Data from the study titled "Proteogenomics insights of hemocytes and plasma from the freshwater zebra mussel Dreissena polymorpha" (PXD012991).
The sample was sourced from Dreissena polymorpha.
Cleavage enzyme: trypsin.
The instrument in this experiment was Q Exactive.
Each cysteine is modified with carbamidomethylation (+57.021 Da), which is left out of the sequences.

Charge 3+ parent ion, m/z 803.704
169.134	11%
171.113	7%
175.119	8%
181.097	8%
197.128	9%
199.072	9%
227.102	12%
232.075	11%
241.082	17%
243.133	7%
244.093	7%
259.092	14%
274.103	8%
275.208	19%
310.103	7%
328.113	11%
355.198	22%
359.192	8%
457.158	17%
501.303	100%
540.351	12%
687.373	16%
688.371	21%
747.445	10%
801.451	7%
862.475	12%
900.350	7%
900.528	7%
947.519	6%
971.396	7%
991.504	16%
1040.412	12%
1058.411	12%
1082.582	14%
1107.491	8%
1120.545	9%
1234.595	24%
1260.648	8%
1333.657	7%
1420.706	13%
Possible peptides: {"QSEELEDSASVNEEDFVPEKK": "good"}
Mods: none; Formula: C101H157N25O43; Calculated mass: 2408.0867 Da; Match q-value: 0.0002; Taxon: Dreissena polymorpha; Neutral mass: 2408.090 Da
Fragment assignments: y4 (501.30), y10 (1234.60), PEK internal (355.20), y2 (275.21), b4-NH3 (457.16), EE-H2O internal (241.08), y8 (991.50), EE internal (259.09), y12 (1420.71), b10-H2O (1058.41), y7 (862.48), PE internal (227.10), b3-NH3 (328.11), VP-CO internal (169.13), y6 (747.45), VP internal (197.13), y9 (1120.55), b2-NH3 (199.07), DSA internal (274.10), NE internal (244.09), b9-H2O (971.40), b8-H2O (900.35), EL internal (243.13), y11 (1333.66)